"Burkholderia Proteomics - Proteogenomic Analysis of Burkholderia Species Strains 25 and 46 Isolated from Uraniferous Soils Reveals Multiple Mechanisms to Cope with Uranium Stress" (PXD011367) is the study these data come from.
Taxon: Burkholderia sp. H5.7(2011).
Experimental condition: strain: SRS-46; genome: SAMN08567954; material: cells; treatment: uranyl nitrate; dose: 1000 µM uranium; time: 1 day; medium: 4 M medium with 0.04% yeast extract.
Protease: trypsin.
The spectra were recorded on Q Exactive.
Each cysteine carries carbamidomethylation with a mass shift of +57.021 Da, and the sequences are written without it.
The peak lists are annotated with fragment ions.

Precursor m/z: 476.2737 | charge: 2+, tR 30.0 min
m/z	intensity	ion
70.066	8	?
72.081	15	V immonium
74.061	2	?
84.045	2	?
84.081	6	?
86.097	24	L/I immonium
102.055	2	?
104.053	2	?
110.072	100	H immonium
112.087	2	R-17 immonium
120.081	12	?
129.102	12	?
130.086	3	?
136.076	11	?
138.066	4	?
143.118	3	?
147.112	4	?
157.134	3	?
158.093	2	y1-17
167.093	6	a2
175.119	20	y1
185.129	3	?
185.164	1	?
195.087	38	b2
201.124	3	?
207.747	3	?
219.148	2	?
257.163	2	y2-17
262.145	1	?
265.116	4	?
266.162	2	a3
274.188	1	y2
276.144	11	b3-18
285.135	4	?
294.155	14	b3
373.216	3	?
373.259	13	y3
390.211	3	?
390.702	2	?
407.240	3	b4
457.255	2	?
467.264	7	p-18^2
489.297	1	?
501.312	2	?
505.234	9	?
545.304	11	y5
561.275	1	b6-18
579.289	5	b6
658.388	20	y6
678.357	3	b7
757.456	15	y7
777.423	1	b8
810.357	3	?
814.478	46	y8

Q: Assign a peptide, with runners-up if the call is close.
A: HGVIGDVVR 0.99

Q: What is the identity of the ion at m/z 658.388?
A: m/z 658.388 represents y6, namely the last 6 residues (IGDVVR), charge 1+.

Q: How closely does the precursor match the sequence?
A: Computed m/z 476.2722, giving +3.2 ppm error.

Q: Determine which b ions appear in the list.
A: b2, b3, b4, b6, b7 and b8.

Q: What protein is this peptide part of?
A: Protein translocase subunit SecA (secA, A0AAW3N8D1, Burkholderia ubonensis), residues 691 to 699.